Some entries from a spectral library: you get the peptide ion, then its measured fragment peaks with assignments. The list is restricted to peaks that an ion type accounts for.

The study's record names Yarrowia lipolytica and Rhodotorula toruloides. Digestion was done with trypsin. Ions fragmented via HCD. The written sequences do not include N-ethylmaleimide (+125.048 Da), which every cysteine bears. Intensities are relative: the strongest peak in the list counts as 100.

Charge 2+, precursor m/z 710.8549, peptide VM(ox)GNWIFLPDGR
120.080	18	immonium F
175.118	10	y(1)
183.112	9	b(2)-CH4SO
232.139	44	y(2)
233.164	23	int(IF-CO)
247.110	22	b(2)
261.158	22	int(IF)
319.107	7	int(M(ox)GN)
418.174	18	b(4)
444.218	99	y(4)
505.186	7	int(M(ox)GNW)
557.300	38	y(5)
576.260	8	a(5)
587.224	7	b(5)-NH3
604.252	18	b(5)
653.332	6	b(6)-CH4SO
661.320	9	y(11)(2+)
678.849	15	p-CH4SO(2+)
700.310	19	b(6)-NH3
704.368	100	y(6)
717.333	12	b(6)
817.451	66	y(7)
847.379	9	b(7)-NH3
960.458	10	b(8)-NH3
977.481	9	b(8)
1003.525	36	y(8)
1117.571	11	y(9)
1174.589	82	y(10)
Chance of being right: 0.99

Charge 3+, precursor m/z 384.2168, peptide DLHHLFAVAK
110.070	53	immonium H
120.080	67	immonium F
129.101	49	y(1)-H2O
130.085	37	y(1)-NH3
143.117	13	int(AV-CO)
147.112	46	y(1)
171.112	8	int(AV)
191.117	5	int(FA-CO)
200.139	10	y(2)-H2O
201.122	100	a(2)
218.149	64	y(2)
219.112	12	int(FA)
223.154	5	int(LH-CO)
229.117	5	b(2)
233.164	7	int(LF-CO)
247.130	8	int(HH-CO)
251.149	15	int(LH)
252.121	6	b(4)(2+)
261.160	4	int(LF)
275.125	21	int(HH)
308.181	4	y(8)(3+)
317.217	22	y(3)
318.180	8	int(FAV)
332.196	7	int(LFA)
345.873	9	y(9)(3+)
348.166	11	b(3)-H2O
366.177	70	b(3)
382.197	13	b(6)(2+)
388.207	9	int(LHH)
388.255	43	y(4)
393.236	24	y(7)(2+)
417.716	23	b(7)(2+)
461.766	36	y(8)(2+)
469.256	7	int(HLFA)
475.241	24	a(4)
503.236	55	b(4)
535.323	32	y(5)
588.320	7	a(5)
616.320	31	b(5)
648.406	16	y(6)
763.385	13	b(6)
785.463	12	y(7)
834.424	24	b(7)
933.493	5	b(8)
Chance of being right: 0.99